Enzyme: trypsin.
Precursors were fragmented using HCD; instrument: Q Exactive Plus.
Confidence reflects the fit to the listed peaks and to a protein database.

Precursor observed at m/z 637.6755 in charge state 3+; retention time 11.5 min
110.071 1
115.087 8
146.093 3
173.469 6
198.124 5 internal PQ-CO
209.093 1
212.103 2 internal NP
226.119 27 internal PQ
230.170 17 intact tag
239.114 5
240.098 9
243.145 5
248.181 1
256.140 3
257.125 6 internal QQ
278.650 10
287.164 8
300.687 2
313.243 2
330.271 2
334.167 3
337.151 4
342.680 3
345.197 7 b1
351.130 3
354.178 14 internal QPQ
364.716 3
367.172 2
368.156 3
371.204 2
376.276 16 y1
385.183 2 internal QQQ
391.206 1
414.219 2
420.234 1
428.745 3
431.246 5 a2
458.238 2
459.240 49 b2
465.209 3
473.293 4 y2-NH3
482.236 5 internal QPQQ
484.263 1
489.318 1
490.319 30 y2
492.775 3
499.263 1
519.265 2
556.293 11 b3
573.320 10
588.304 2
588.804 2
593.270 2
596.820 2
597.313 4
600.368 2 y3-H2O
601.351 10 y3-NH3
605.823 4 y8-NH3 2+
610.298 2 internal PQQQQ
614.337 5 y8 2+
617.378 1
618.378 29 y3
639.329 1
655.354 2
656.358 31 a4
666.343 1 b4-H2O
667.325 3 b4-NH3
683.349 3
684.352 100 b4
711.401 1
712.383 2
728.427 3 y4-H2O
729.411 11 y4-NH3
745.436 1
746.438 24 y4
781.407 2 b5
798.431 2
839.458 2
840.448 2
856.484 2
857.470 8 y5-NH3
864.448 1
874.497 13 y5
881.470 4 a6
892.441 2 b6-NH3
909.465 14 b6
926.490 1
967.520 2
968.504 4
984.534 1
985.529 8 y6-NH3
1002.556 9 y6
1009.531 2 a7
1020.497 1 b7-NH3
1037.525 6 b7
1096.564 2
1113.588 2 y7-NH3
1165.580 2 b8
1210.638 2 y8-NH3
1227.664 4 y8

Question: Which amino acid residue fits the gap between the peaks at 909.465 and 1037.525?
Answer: The spacing of 128.060 matches glutamine (Q), whose residue mass is 128.059.

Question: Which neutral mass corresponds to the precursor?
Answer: 1910.005 Da, which is the difference m/z − 1.00728 multiplied by 3.

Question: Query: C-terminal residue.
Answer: The residue is lysine (K).

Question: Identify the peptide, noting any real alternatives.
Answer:
- [+229.1629]-DNPQPQQQQQNK[+229.1629] [99%]

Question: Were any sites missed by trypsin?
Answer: No, none.

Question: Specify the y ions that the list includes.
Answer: y1, y2, y3, y4, y5, y6 and y8.

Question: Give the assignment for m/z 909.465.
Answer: Ion b6 is the peak at m/z 909.465: the first 6 residues (DNPQPQ), charge 1+.